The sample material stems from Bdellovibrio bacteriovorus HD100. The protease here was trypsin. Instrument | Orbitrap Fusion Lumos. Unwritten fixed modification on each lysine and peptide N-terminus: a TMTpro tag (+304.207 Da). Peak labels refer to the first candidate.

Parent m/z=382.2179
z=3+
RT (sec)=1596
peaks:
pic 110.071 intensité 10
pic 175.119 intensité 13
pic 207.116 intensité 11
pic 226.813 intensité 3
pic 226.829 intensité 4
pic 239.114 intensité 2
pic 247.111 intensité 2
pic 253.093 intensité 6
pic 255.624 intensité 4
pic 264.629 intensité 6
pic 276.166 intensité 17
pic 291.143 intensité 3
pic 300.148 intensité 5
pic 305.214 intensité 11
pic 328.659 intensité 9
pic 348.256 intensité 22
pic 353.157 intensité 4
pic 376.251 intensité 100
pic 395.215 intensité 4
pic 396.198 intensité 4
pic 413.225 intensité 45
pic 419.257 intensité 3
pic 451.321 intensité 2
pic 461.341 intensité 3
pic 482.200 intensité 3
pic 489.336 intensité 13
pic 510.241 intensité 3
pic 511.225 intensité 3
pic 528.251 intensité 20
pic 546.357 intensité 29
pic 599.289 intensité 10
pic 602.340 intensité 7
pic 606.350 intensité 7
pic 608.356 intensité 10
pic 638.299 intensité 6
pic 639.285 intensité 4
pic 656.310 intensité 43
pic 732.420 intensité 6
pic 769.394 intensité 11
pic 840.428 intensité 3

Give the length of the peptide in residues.
Peptide length = 8 residues.

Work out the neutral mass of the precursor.
It comes to 1143.632 Da, via (m/z − 1.00728) × 3.

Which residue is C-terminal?
Residue: arginine (R).

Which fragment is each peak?
175.119 y1; 276.166 y2; 413.225 y3; 207.116 y3²⁺; 528.251 y4; 264.629 y4²⁺; 599.289 y5; 300.148 y5²⁺; 656.310 y6; 328.659 y6²⁺; 769.394 y7; 376.251 b1; 489.336 b2; 546.357 b3; 732.420 b5; 395.215 y3-H2O; 396.198 y3-NH3; 510.241 y4-H2O; 511.225 y4-NH3; 255.624 y4-H2O²⁺; 291.143 y5-H2O²⁺; 638.299 y6-H2O; 639.285 y6-NH3; 348.256 a1; 461.341 a2; 239.114 HT internal; 253.093 DH internal; 110.071 imm. H; 305.214 intact tag

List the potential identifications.
#1 AIGADHTR, very high

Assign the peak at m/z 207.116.
It is y3²⁺ at m/z 207.116: the last 3 residues (HTR), charge 2+.

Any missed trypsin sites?
None present.

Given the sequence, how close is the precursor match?
The calculated m/z equals 382.2180; accordingly, the error equals -0.2 ppm.